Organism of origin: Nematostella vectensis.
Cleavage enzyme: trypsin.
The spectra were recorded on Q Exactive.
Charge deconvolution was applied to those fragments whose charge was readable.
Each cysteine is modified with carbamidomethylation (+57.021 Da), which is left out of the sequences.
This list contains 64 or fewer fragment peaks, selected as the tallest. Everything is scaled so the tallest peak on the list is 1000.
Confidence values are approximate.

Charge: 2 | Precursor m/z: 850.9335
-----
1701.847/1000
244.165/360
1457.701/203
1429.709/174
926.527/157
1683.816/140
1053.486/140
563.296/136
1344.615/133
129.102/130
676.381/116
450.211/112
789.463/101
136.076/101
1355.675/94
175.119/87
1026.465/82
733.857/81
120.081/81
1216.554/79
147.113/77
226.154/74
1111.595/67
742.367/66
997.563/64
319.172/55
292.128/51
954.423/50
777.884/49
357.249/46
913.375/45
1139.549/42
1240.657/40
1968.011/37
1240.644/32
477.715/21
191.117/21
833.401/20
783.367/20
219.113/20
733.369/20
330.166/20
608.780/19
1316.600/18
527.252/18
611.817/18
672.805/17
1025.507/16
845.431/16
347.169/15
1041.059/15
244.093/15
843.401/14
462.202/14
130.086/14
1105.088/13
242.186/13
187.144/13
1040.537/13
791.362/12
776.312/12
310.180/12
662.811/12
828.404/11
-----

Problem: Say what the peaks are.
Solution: 244.165 = y2 | 1457.701 = b12 | 1429.709 = a12 | 1053.486 = b9 | 1344.615 = b11 | 129.102 = y1-H2O | 136.076 = immonium Y | 120.081 = immonium F | 1216.554 = b10 | 147.113 = y1 | 226.154 = y2-H2O | 954.423 = b8 | 777.884 = b13++ | 357.249 = y3 | 477.715 = b8++ | 608.780 = b10++ | 527.252 = b9++ | 672.805 = b11++ | 130.086 = y1-NH3 | 1040.537 = y8-NH3 | 791.362 = b7

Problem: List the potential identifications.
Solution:
1. VRNCGGFYVYQLPK (confidence 99%)

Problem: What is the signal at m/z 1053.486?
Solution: m/z 1053.486 represents b9, namely the first 9 residues (VRNCGGFYV), charge 1+.

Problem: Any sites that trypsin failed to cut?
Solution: Count: 1. Location: after R2.

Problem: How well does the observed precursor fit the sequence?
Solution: Referenced to the computed m/z of 850.9325, the error is +1.2 ppm.

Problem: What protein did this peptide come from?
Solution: Cadherin domain-containing protein (NEMVEDRAFT_v1g207195, A7S5P0), residues 139 to 152; the same sequence is also encoded elsewhere (other genes: 15).